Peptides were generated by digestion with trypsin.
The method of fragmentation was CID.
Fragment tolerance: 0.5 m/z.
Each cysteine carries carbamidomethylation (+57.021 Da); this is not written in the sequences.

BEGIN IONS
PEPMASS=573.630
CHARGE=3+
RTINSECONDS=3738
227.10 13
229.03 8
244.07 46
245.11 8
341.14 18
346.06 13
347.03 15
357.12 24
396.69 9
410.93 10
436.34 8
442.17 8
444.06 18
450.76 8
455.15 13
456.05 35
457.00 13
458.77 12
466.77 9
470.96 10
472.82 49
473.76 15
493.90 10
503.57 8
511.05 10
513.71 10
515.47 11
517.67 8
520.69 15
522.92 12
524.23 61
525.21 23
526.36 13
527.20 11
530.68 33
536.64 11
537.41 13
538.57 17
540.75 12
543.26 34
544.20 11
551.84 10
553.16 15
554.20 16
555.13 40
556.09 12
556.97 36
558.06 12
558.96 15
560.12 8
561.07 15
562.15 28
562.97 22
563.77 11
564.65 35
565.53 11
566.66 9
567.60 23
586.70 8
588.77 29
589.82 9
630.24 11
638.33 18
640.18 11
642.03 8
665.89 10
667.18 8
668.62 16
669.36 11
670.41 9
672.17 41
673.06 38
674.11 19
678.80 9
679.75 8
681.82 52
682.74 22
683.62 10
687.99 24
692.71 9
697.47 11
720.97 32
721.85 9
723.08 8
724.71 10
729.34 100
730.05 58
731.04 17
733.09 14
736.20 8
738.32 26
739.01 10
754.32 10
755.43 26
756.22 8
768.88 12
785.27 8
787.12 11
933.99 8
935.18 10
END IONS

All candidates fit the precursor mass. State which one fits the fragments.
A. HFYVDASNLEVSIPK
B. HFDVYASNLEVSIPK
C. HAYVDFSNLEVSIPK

C.

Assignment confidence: 99%
Explained peaks: 244.07: y2, 357.12: y3, 444.06: y4, 493.90: y9(2+), 524.23: b9(2+), 543.26: y5, 544.20: y5 M+1, 588.77: b10(2+), 638.33: b11(2+), 672.17: y6, 681.82: b12(2+), 729.34: b13-H2O(2+), 733.09: b6, 738.32: b13(2+), 785.27: y7